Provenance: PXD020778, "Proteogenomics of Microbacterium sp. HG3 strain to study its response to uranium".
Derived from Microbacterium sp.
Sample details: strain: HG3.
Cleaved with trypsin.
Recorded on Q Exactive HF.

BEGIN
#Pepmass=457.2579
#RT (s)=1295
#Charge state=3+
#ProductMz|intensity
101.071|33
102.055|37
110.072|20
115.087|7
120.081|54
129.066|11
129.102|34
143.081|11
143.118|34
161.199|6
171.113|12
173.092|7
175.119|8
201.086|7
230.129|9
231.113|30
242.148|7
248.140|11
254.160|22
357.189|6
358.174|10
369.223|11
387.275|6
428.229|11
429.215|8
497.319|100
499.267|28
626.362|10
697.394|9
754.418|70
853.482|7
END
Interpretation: QFVAAVGAEPRPK (0.90)
Modifications: none | Formula: C62H100N18O17 | Calculated mass: 1368.7514 Da | Mass error: +0.4 ppm | Explained intensity: 86% | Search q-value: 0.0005 | Stretches of unproven order: Q1-A5, P10-K13
Fragment annotation:
| m/z | ion |
|---|---|
| 497.319 | y4+ |
| 626.362 | y5+ |
| 697.394 | y6+ |
| 754.418 | y7+ |
| 853.482 | y8+ |
| 129.102 | y1-H2O+ |
| 357.189 | b3-H2O+ |
| 358.174 | b3-NH3+ |
| 428.229 | b4-H2O+ |
| 429.215 | b4-NH3+ |
| 499.267 | b5-H2O+ |
| 101.071 | a1+ |
| 248.140 | a2+ |
| 115.087 | int. AA-CO |
| 129.066 | int. GA |
| 143.081 | int. AA |
| 143.118 | int. VA-CO |
| 171.113 | int. VA |
| 173.092 | int. AE-CO |
| 201.086 | int. AE |
| 242.148 | int. VAA |
| 254.160 | int. PR |
| 102.055 | immonium E |
| 120.081 | immonium F |